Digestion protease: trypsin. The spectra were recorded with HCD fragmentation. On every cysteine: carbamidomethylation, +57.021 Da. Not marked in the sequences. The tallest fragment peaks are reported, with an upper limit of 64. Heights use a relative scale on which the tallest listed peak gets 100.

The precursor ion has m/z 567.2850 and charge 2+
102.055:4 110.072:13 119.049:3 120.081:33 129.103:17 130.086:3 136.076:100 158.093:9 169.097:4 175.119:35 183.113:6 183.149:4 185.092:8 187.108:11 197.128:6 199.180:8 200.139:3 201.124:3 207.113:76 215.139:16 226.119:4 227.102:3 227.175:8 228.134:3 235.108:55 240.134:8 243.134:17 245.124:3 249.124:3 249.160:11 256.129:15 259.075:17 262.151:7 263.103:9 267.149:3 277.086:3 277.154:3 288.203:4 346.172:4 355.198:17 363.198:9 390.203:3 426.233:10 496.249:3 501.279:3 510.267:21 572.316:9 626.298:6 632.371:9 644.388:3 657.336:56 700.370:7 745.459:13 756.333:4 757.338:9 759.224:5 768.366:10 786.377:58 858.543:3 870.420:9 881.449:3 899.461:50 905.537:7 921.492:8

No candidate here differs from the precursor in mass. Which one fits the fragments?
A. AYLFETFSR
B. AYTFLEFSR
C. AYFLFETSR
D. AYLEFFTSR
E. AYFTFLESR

The answer is D. The b and y ions that match come to 6 for A, 4 for B, 5 for C, 8 for D and 4 for E.

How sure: very strong
Explained peaks: y1 = 175.119, y2 = 262.151, y3 = 363.198, y4 = 510.267, y5 = 657.336, y6 = 786.377, y7 = 899.461, b2 = 235.108, y1-NH3 = 158.093, y2-NH3 = 245.124, y3-NH3 = 346.172, y6-H2O = 768.366, y7-H2O = 881.449, a2 = 207.113, internal LE-CO = 215.139, internal LE = 243.134, internal FT = 249.124, internal YL-CO = 249.160, internal YL = 277.154, internal LEF = 390.203, Imm-E = 102.055, Imm-F = 120.081, Imm-Y = 136.076